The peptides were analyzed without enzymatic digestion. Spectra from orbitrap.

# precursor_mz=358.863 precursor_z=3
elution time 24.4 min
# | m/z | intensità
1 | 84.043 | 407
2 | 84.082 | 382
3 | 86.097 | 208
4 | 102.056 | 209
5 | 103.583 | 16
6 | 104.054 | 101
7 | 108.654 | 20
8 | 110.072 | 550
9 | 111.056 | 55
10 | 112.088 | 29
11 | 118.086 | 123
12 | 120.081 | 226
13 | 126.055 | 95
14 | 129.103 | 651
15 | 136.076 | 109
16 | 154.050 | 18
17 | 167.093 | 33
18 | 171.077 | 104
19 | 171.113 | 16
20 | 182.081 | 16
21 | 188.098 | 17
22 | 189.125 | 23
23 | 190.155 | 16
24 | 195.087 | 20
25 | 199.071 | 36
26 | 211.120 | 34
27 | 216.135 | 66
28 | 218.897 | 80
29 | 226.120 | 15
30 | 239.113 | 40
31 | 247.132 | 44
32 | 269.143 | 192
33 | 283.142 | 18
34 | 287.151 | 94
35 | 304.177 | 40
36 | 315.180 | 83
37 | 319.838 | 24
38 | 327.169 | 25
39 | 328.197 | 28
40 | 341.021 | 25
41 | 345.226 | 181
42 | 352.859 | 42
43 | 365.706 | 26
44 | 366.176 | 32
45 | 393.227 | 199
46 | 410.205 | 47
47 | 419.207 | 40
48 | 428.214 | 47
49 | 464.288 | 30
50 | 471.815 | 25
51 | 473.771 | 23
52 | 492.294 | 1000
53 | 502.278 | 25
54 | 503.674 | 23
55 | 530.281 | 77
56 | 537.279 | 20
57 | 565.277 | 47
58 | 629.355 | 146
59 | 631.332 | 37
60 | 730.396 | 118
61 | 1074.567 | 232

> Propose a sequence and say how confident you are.
* ESKTHFRAV (near certain, 99%)

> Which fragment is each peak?
y4 = 492.294 | imm H = 110.072 | imm K-NH3 = 84.082 | parent = 1074.567 | imm F = 120.081 | a1 = 102.056 | y3 = 345.226 | y5 = 629.355 | y1 = 118.086 | y6 = 730.396 | y5++ = 315.180 | internal-SK = 216.135 | b5-H2O = 565.277 | b4-H2O = 428.214 | parent-H2O+++ = 352.859 | internal-FR = 304.177 | internal-TH = 239.113 | b2-H2O = 199.071 | internal-TH-CO = 211.120 | imm R-NH3 = 112.088 | y3-NH3 = 328.197 | y6++ = 365.706 | b3-H2O = 327.169 | y2 = 189.125 | b5-H2O++ = 283.142 | y2-H2O = 171.113

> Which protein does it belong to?
45 kDa calcium-binding protein (SDF4, Q9BRK5), residues 141 to 149.

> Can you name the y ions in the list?
y1, y2, y3, y4, y5 and y6.

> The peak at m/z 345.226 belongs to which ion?
m/z: 345.226 | Ion: y3 | Description: the last 3 residues (RAV), charge 1+